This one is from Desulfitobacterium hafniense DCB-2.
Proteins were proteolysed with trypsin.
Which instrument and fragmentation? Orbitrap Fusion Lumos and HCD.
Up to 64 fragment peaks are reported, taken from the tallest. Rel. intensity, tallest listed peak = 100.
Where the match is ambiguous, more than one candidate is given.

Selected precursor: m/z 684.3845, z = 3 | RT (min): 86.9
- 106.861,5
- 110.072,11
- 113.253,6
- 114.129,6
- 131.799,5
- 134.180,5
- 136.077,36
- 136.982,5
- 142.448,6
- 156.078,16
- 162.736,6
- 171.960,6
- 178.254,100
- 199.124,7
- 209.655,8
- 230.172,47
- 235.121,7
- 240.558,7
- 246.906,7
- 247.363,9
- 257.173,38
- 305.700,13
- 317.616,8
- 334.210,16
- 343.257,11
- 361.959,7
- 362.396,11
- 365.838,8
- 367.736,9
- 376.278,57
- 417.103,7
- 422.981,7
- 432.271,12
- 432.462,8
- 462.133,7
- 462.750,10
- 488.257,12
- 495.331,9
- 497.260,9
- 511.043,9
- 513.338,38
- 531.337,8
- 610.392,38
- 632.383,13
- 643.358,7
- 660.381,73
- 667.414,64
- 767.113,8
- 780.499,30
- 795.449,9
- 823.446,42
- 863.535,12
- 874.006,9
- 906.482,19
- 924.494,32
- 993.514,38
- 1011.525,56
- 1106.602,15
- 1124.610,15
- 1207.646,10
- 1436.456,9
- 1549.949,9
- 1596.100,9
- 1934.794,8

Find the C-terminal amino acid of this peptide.
K = lysine.

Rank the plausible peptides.
(+229.16)-LTSEYTSLM(+15.99)IGPHK(+229.16) (confidence 99%)

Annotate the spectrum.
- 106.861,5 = ?
- 110.072,11 = imm H
- 113.253,6 = ?
- 114.129,6 = ?
- 131.799,5 = ?
- 134.180,5 = ?
- 136.077,36 = imm Y
- 136.982,5 = ?
- 142.448,6 = ?
- 156.078,16 = ?
- 162.736,6 = ?
- 171.960,6 = ?
- 178.254,100 = ?
- 199.124,7 = ?
- 209.655,8 = ?
- 230.172,47 = whole tag
- 235.121,7 = int(PH)
- 240.558,7 = ?
- 246.906,7 = ?
- 247.363,9 = ?
- 257.173,38 = y2++
- 305.700,13 = y3++
- 317.616,8 = ?
- 334.210,16 = y4++
- 343.257,11 = b1
- 361.959,7 = ?
- 362.396,11 = ?
- 365.838,8 = ?
- 367.736,9 = ?
- 376.278,57 = y1
- 417.103,7 = ?
- 422.981,7 = ?
- 432.271,12 = ?
- 432.462,8 = ?
- 462.133,7 = ?
- 462.750,10 = ?
- 488.257,12 = ?
- 495.331,9 = y2-H2O
- 497.260,9 = ?
- 511.043,9 = ?
- 513.338,38 = y2
- 531.337,8 = b3
- 610.392,38 = y3
- 632.383,13 = a4
- 643.358,7 = ?
- 660.381,73 = b4
- 667.414,64 = y4
- 767.113,8 = ?
- 780.499,30 = y5
- 795.449,9 = a5
- 823.446,42 = b5
- 863.535,12 = y6-CH4SO
- 874.006,9 = ?
- 906.482,19 = b6-H2O
- 924.494,32 = b6
- 993.514,38 = b7-H2O
- 1011.525,56 = b7
- 1106.602,15 = b8-H2O
- 1124.610,15 = b8
- 1207.646,10 = b9-CH4SO
- 1436.456,9 = ?
- 1549.949,9 = ?
- 1596.100,9 = ?
- 1934.794,8 = ?

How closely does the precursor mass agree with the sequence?
Against the calculated m/z of 684.3798, the error is +6.9 ppm.

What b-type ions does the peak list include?
b1, b3, b4, b5, b6, b7 and b8.

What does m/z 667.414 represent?
m/z 667.414, ion y4, the last 4 residues (GPHK), charge 1+.